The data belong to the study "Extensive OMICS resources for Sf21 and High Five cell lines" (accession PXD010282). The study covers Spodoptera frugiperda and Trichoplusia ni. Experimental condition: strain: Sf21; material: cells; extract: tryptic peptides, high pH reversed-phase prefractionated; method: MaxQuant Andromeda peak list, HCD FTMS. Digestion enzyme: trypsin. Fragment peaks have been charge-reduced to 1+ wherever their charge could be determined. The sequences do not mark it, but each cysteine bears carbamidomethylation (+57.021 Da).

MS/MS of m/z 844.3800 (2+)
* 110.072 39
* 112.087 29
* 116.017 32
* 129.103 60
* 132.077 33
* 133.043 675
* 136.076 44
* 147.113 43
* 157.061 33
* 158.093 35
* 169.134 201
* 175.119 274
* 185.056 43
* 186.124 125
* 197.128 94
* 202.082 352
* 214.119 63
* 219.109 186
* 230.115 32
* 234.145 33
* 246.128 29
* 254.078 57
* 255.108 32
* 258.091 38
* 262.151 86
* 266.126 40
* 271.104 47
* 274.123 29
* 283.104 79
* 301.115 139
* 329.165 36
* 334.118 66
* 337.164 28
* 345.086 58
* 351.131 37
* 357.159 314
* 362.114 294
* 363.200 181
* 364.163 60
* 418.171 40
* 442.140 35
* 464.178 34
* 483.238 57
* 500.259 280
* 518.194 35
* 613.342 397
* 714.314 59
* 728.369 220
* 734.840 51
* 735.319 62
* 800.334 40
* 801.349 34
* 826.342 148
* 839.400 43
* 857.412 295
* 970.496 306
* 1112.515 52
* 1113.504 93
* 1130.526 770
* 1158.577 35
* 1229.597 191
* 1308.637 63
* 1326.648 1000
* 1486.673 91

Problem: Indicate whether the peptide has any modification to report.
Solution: No modifications to list.

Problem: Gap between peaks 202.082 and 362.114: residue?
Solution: A gap of 160.032 fits cysteine (C) with carbamidomethylation, residue mass 160.031.

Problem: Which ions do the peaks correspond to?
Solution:
175.12	y1 +R
262.15	y2 +S
363.20	y3 +T
500.26	y4 +H
613.34	y5 +I
728.37	y6 +D
857.41	y7 +E
970.50	y8 +L
1130.53	y9 +C
1229.60	y10 +V
1326.65	y11 +P
1486.67	y12 +C
202.08	b2 +SN
362.11	b3 +C
158.09	y1-NH3
839.40	y7-H2O
1112.52	y9-H2O
1113.50	y9-NH3
1308.64	y11-H2O
734.84	y12-H2O^2+
185.06	b2-NH3
345.09	b3-NH3
442.14	b4-NH3
334.12	a3
169.13	internal-PV-CO
197.13	internal-PV
246.13	internal-CL-CO
258.09	internal-CP
274.12	internal-CL
357.16	internal-CPV
518.19	internal-CLED
714.31	internal-PVCLED
110.07	imm. H
112.09	imm. R-NH3
133.04	imm. C(cam)

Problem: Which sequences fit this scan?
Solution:
1. SNCPVCLEDIHTSR: high, 99%

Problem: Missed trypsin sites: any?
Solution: None were missed.

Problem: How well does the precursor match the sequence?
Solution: Calculated m/z 844.3800 implies an error of 0.0 ppm.

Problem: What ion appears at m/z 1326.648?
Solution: Peak at m/z 1326.648, assigned y11: the last 11 residues (PVCLEDIHTSR), charge 1+.